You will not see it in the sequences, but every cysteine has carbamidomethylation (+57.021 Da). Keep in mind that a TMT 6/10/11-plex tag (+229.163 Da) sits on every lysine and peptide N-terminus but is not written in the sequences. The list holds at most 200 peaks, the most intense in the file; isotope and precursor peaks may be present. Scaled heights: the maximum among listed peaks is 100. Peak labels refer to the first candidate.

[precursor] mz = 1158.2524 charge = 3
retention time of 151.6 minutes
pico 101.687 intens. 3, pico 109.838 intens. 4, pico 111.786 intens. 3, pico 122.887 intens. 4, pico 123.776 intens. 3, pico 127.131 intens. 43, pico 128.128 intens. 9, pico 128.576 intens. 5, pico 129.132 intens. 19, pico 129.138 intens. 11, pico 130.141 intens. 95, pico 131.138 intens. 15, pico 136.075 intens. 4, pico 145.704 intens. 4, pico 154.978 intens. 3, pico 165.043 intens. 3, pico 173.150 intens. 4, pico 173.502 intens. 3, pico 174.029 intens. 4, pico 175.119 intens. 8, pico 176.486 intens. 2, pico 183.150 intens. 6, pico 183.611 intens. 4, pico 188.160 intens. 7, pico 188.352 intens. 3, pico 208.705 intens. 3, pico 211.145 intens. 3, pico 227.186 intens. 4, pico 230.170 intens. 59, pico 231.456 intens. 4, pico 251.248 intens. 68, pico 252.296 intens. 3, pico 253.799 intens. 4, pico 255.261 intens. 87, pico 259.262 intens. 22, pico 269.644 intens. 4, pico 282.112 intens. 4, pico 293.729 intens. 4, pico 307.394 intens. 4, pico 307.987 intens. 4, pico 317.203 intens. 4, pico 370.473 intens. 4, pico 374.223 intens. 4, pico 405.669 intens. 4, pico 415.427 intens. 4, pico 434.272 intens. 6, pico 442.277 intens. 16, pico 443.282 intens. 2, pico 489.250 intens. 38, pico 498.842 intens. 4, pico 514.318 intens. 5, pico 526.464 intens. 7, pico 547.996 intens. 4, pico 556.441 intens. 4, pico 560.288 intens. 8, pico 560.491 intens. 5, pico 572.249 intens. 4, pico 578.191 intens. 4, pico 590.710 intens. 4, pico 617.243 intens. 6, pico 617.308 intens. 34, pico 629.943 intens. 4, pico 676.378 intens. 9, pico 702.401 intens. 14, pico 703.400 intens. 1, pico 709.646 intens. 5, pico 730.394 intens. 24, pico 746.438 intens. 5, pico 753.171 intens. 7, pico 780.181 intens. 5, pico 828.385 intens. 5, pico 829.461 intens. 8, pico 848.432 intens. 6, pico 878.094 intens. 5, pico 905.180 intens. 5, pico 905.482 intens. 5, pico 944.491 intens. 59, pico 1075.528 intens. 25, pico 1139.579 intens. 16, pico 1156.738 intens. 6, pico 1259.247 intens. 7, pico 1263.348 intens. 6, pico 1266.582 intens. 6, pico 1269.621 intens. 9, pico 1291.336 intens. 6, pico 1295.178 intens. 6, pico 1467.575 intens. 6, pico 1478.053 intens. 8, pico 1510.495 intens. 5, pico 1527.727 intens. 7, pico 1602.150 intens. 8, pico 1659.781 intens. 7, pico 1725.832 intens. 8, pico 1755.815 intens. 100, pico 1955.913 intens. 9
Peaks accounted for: 175.119 (y1); 442.277 (y4); 676.378 (y6); 905.482 (y8); 1139.579 (y10); 1527.727 (y13); 1755.815 (y15); 317.203 (b1); 374.223 (b2); 489.250 (b3); 560.288 (b4); 617.308 (b5); 730.394 (b6); 829.461 (b7); 944.491 (b8); 1075.528 (b9); 702.401 (a6); 617.243 (internal-PMCVE); 136.075 (Y immonium); 230.170 (cleaved tag); 127.131 (tag reporter); 128.128 (tag reporter); 129.132 (tag reporter); 129.138 (tag reporter); 130.141 (tag reporter); 131.138 (tag reporter); 443.282 (y4 isotope); 703.400 (a6 isotope)
Call: SGDAGIVDMTPSKPMCVESFQTYAPLGR
Certainty: near certain, 99%
Mods: only the fixed ones
Formula: C145[13C]8H244N36[15N]2O47S3
Monoisotopic mass: 3471.7242 Da
Precursor error: +3.2 ppm
Share of listed intensity explained: 57%
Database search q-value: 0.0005
Species: Mytilus galloprovincialis
Measured neutral mass: 3471.735 Da

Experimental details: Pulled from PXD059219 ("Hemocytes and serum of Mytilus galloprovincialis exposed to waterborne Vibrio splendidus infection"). In terms of species, the sample is from Mytilus galloprovincialis. Sample conditions: run type: fraction series; material: hemocytes; tmt mix: 5 control and 5 Vibrio splendidus infected pools; fraction: high pH fraction 6. Digestion of the proteins employed trypsin. The measurements were made on LTQ Orbitrap Elite.